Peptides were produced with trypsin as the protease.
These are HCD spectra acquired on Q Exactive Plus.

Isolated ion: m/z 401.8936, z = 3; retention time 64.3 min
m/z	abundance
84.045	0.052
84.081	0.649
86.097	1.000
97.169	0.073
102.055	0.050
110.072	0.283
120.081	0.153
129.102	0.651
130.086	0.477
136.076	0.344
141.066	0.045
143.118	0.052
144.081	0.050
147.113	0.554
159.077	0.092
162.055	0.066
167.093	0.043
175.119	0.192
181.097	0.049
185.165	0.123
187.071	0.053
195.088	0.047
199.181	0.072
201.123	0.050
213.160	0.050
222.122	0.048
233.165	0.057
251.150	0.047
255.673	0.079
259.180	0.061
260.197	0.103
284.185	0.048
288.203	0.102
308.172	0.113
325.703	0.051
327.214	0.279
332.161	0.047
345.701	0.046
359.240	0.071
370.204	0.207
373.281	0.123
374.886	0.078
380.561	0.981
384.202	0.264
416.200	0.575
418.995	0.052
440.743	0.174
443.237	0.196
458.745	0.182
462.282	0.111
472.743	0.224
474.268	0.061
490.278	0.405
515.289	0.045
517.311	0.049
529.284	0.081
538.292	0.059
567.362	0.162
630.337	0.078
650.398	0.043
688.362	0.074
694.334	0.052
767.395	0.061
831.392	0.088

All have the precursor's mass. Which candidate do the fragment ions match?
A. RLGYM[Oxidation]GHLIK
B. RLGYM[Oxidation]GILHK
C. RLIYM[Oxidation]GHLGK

RLGYM[Oxidation]GHLIK, candidate A.

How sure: 0.99
Explained peaks: {"84.081": "imm K-NH3", "86.097": "imm L/I", "110.072": "imm H", "129.102": "y1-H2O", "130.086": "y1-NH3", "136.076": "imm Y", "147.113": "y1", "167.093": "internal GH-CO", "195.088": "internal GH", "251.150": "internal HL", "255.673": "y4++", "260.197": "y2", "284.185": "y5++", "308.172": "internal GHL", "327.214": "b3", "373.281": "y3", "380.561": "parent-CH4SO+++", "416.200": "b7++", "462.282": "a4", "472.743": "b8++", "490.278": "b4", "529.284": "b9++", "567.362": "y5", "630.337": "b6-CH4SO", "650.398": "y6-CH4SO", "694.334": "b6", "767.395": "b7-CH4SO", "831.392": "b7"}